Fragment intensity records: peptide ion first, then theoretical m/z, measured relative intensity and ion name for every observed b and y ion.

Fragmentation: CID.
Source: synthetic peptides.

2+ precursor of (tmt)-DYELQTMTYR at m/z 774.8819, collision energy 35
```text
(1374.645, 320) b9
(1211.582, 370) b8
(1204.567, 920) y9
(1110.534, 280) b7
(1041.503, 270) y8
(979.493, 440) b6
(912.461, 920) y7
(878.446, 830) b5
(799.377, 310) y6
(750.387, 690) b4
(671.318, 270) y5
(637.303, 1000) b3
(602.787, 30) y9²⁺
(570.270, 160) y4
(508.260, 200) b2
(456.734, 10) y7²⁺
(439.230, 80) y3
(400.192, 100) y6²⁺
(345.197, 800) b1
(338.182, 90) y2
```

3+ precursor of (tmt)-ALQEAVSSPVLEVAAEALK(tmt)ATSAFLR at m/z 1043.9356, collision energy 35
```text
(1823.995, 160) b16
(1806.032, 100) y15
(1676.990, 60) y14
(1623.916, 40) b14
(1577.921, 140) y13
(1552.878, 190) b13
(1506.884, 50) y12
(1478.344, 220) b25²⁺
(1435.847, 180) y11
(1421.802, 90) b24²⁺
(1415.300, 440) y25²⁺
(1358.758, 230) y24²⁺
(1348.268, 230) b23²⁺
(1324.767, 50) b11
(1294.729, 350) y23²⁺
(1235.767, 100) y9
(1230.207, 150) y22²⁺
(1218.709, 200) b20²⁺
(1211.683, 200) b10
(1194.689, 100) y21²⁺
(1183.191, 40) b19²⁺
(1145.154, 500) y20²⁺
(1122.683, 100) y8
(1112.615, 20) b9
(1101.638, 400) y19²⁺
(1058.122, 50) y18²⁺
(1015.562, 1000) b8
(1009.596, 20) y17²⁺
(960.062, 50) y16²⁺
(928.530, 310) b7
(841.498, 360) b6
(838.998, 200) y14²⁺
(789.464, 320) y13²⁺
(765.425, 140) y7
(742.430, 190) b5
(718.427, 100) y11²⁺
(694.388, 280) y6
(671.393, 40) b4
(653.906, 440) y10²⁺
(593.341, 210) y5
(561.845, 20) y8²⁺
(542.350, 110) b3
(506.309, 80) y4
(414.291, 40) b2
```

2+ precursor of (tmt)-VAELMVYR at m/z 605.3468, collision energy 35
```text
(1035.575, 370) b7
(881.455, 970) y7
(872.511, 1000) b6
(810.418, 200) y6
(773.443, 940) b5
(681.375, 690) y5
(642.402, 480) b4
(568.291, 120) y4
(529.318, 660) b3
(437.251, 60) y3
(400.276, 160) b2
(338.182, 60) y2
(329.239, 300) b1
(175.119, 100) y1
```

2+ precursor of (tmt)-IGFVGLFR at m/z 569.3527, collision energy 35
```text
(963.586, 350) b7
(816.518, 840) b6
(795.451, 1000) y7
(738.430, 100) y6
(703.434, 640) b5
(646.413, 240) b4
(591.361, 130) y5
(547.344, 300) b3
(492.293, 110) y4
(435.271, 20) y3
(400.276, 130) b2
(343.254, 230) b1
(322.187, 40) y2
(175.119, 130) y1
```

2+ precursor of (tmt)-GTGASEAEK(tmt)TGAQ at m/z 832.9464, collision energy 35
```text
(1447.779, 10) b11
(1378.701, 30) y12
(1289.710, 20) b9
(1277.653, 60) y11
(1220.632, 40) y10
(1149.595, 100) y9
(1062.563, 80) y8
(933.520, 870) y7
(932.452, 400) b8
(862.483, 120) y6
(803.410, 380) b7
(733.441, 850) y5
(732.373, 460) b6
(724.393, 1000) b11²⁺
(695.883, 650) b10²⁺
(689.854, 40) y12²⁺
(645.359, 820) b9²⁺
(610.820, 20) y10²⁺
(603.330, 150) b5
(575.301, 60) y9²⁺
(531.785, 30) y8²⁺
(516.298, 250) b4
(445.261, 150) b3
(388.239, 130) b2
(376.183, 20) y4
(287.192, 50) b1
```

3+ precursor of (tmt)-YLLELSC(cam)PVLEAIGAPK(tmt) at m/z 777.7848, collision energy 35
```text
(1304.712, 29) b9
(1223.756, 14) y10
(1108.591, 86) b7
(970.060, 14) y16²⁺
(948.560, 29) b6
(914.551, 29) y7
(913.518, 29) y15²⁺
(861.528, 71) b5
(856.976, 57) y14²⁺
(785.508, 29) y6
(748.444, 86) b4
(735.913, 71) y12²⁺
(714.471, 129) y5
(692.397, 43) y11²⁺
(619.402, 43) b3
(612.382, 29) y10²⁺
(601.387, 571) y4
(544.366, 257) y3
(506.318, 14) b2
(473.328, 1000) y2
(376.276, 129) y1
```

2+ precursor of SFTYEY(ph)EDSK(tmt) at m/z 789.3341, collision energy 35
```text
(1343.561, 50) y8
(1242.513, 230) y7
(1202.393, 130) b9
(1115.360, 170) b8
(1079.450, 370) y6
(1000.334, 120) b7
(950.407, 760) y5
(871.291, 140) b6
(745.818, 150) y9²⁺
(707.377, 560) y4
(672.284, 540) y8²⁺
(628.261, 120) b5
(621.760, 1000) y7²⁺
(578.335, 470) y3
(540.228, 70) y6²⁺
(499.219, 50) b4
(475.707, 20) y5²⁺
(463.308, 480) y2
(376.276, 540) y1
(336.155, 110) b3
(235.108, 20) b2
```

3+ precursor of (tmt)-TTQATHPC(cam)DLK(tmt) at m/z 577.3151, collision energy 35
```text
(998.529, 20) y6
(869.468, 640) b6
(861.470, 810) y5
(764.417, 240) y4
(732.409, 530) b5
(700.364, 20) y10²⁺
(677.835, 50) b10²⁺
(649.840, 20) y9²⁺
(631.361, 160) b4
(621.293, 240) b9²⁺
(604.387, 440) y3
(563.779, 70) b8²⁺
(560.324, 100) b3
(550.292, 40) y7²⁺
(499.768, 90) y6²⁺
(489.360, 360) y2
(483.764, 20) b7²⁺
(435.238, 180) b6²⁺
(432.266, 490) b2
(431.239, 1000) y5²⁺
(382.712, 50) y4²⁺
(376.276, 250) y1
(331.218, 20) b1
```

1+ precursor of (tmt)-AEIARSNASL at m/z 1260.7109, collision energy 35
```text
(1129.616, 390) b9
(1042.584, 170) b8
(971.547, 280) b7
(960.511, 80) y9
(857.504, 100) b6
(831.468, 1000) y8
(770.472, 390) b5
(718.384, 250) y7
(647.347, 80) y6
(614.371, 340) b4
(543.334, 280) b3
(430.250, 300) b2
```

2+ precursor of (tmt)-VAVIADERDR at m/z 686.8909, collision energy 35
```text
(1198.663, 570) b9
(1083.636, 60) b8
(1044.543, 30) y9
(973.506, 20) y8
(927.535, 150) b7
(874.438, 30) y7
(798.492, 1000) b6
(761.354, 30) y6
(612.428, 190) b4
(599.835, 520) b9²⁺
(575.290, 270) y4
(542.322, 40) b8²⁺
(522.775, 20) y9²⁺
(499.344, 200) b3
(446.247, 30) y3
(400.276, 140) b2
(345.662, 10) y5²⁺
(329.239, 120) b1
(290.146, 50) y2
```

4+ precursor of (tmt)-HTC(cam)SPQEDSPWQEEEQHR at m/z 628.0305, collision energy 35
```text
(1099.468, 20) b16²⁺
(955.423, 40) y7
(941.404, 140) y15²⁺
(940.451, 10) b6
(906.396, 30) b13²⁺
(897.888, 560) y14²⁺
(849.361, 60) y13²⁺
(841.875, 120) b12²⁺
(827.364, 110) y6
(785.332, 300) y12²⁺
(779.001, 50) b17³⁺
(777.846, 50) b11²⁺
(720.811, 170) y11²⁺
(715.339, 320) b4
(698.322, 80) y5
(684.806, 40) b10²⁺
(681.282, 20) y16³⁺
(663.297, 140) y10²⁺
(636.280, 60) b9²⁺
(619.781, 200) y9²⁺
(598.927, 1000) y14³⁺
(592.764, 170) b8²⁺
(571.255, 40) y8²⁺
(569.279, 80) y4
(566.577, 40) y13³⁺
(535.250, 110) b7²⁺
(480.876, 20) y11³⁺
(478.215, 20) y7²⁺
(470.729, 160) b6²⁺
(468.277, 40) b2
(440.236, 40) y3
(414.186, 20) y6²⁺
(413.523, 10) y9³⁺
(406.700, 10) b5²⁺
(367.229, 80) b1
(358.173, 60) b4²⁺
(349.664, 90) y5²⁺
(314.657, 30) b3²⁺
(312.178, 110) y2
```

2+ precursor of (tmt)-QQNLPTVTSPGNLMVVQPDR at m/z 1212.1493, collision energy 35
```text
(1938.011, 92) y18
(1909.042, 92) b16
(1823.968, 108) y17
(1809.973, 62) b15
(1710.884, 1000) y16
(1613.832, 62) y15
(1579.864, 62) b13
(1512.784, 123) y14
(1466.780, 46) b12
(1413.715, 446) y13
(1352.737, 31) b11
(1312.668, 277) y12
(1295.716, 31) b10
(1225.636, 338) y11
(1128.583, 62) y10
(1111.631, 200) b8
(1071.562, 46) y9
(1033.539, 31) y19²⁺
(1010.583, 277) b7
(957.519, 62) y8
(912.488, 77) y17²⁺
(911.515, 185) b6
(844.435, 92) y7
(810.467, 31) b5
(713.394, 861) y6
(614.326, 92) y5
(600.330, 584) b3
(515.257, 77) y4
(486.287, 138) b2
(387.199, 62) y3
(358.229, 62) b1
```

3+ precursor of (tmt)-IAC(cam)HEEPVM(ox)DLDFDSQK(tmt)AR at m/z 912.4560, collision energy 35
```text
(1427.650, 143) b10
(1281.125, 286) b18²⁺
(1197.057, 143) y18²⁺
(1165.587, 286) b8
(1081.523, 286) y16²⁺
(969.466, 571) b6
(948.472, 143) y14²⁺
(883.951, 571) y13²⁺
(840.424, 286) b5
(818.505, 286) y5
(712.373, 143) y10²⁺
(654.859, 714) y9²⁺
(574.322, 143) b3
(540.804, 1000) y7²⁺
(409.756, 714) y5²⁺
```

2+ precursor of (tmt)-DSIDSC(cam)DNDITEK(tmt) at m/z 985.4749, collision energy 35
```text
(1625.753, 170) y12
(1594.674, 120) b12
(1538.721, 40) y11
(1465.631, 40) b11
(1425.636, 150) y10
(1364.584, 120) b10
(1310.610, 770) y9
(1251.500, 510) b9
(1223.578, 60) y8
(1136.473, 50) b8
(1063.547, 80) y7
(1022.430, 510) b7
(948.520, 530) y6
(907.403, 120) b6
(834.477, 70) y5
(747.372, 60) b5
(719.450, 550) y4
(660.340, 1000) b4
(606.366, 210) y3
(545.313, 100) b3
(505.318, 90) y2
(432.229, 110) b2
(376.276, 160) y1
(345.197, 140) b1
```